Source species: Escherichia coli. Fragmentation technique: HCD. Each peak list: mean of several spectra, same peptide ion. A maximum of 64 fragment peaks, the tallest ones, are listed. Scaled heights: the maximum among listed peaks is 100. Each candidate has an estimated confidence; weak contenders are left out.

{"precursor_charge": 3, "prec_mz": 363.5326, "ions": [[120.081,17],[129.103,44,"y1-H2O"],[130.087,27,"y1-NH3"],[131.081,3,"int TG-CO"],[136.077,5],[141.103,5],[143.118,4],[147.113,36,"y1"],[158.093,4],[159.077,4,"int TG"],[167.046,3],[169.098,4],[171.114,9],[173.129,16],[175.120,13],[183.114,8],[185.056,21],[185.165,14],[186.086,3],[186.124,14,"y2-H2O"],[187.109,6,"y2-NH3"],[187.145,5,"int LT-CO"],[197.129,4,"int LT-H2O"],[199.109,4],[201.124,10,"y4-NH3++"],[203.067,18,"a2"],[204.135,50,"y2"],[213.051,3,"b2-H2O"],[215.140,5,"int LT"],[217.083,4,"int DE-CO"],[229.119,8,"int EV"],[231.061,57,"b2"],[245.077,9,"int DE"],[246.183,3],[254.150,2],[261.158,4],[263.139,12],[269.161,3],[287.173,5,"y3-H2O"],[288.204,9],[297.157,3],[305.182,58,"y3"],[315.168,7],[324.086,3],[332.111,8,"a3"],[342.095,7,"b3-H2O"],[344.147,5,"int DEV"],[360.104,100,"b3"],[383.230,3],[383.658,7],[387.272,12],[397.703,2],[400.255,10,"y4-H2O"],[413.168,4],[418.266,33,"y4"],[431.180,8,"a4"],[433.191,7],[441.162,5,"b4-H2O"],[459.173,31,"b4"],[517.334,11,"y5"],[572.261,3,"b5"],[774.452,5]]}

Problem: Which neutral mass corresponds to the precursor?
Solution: That works out to 1087.576 Da: (m/z − 1.00728) × 3.

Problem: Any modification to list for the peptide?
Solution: None.

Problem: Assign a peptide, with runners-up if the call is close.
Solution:
1) DDEVIVLTGK (99%)

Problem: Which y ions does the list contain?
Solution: y1, y2, y3, y4 and y5.

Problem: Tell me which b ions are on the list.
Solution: b2, b3, b4 and b5.

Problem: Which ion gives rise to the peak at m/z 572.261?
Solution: The identity of the m/z 572.261 peak is b5: the first 5 residues (DDEVI), charge 1+.

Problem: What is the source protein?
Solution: Large ribosomal subunit protein uL24 (rplX, P60624), residues 8 to 17.